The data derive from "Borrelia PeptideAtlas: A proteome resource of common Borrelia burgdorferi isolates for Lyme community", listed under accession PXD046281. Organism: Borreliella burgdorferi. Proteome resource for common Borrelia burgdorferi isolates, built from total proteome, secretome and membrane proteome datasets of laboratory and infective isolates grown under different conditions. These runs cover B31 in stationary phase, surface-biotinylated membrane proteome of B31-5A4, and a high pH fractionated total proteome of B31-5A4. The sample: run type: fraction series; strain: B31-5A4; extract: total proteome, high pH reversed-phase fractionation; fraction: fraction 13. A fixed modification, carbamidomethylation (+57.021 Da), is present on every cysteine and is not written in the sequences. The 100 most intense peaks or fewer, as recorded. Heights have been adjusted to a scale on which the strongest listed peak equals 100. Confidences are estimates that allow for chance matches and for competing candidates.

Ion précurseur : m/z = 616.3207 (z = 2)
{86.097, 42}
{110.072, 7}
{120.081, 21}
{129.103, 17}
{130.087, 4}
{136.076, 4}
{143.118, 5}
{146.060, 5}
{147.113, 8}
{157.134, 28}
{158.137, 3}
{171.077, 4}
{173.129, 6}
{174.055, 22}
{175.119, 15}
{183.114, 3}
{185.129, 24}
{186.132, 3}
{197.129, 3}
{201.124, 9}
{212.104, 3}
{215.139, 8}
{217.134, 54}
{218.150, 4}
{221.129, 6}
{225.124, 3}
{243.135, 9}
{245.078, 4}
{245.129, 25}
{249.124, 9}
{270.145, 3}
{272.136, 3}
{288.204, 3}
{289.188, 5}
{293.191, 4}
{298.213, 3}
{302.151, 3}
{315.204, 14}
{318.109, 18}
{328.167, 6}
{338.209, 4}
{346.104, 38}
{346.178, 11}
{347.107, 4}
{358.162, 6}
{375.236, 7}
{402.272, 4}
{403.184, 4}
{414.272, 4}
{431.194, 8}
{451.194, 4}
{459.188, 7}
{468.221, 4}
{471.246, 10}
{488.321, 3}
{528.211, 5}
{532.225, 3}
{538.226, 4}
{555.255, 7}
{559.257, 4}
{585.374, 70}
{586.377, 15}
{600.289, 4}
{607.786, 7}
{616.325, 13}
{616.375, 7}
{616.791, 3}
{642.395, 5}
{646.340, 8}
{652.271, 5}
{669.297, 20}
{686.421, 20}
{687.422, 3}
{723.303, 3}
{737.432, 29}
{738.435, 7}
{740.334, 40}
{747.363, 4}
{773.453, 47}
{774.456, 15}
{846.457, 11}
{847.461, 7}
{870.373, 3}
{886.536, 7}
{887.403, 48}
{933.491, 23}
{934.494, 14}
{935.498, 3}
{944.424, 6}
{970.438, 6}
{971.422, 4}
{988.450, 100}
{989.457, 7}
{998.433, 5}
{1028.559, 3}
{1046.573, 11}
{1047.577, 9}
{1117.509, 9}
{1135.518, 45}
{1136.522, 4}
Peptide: no peptide assigned
Observed mass: 1230.627 Da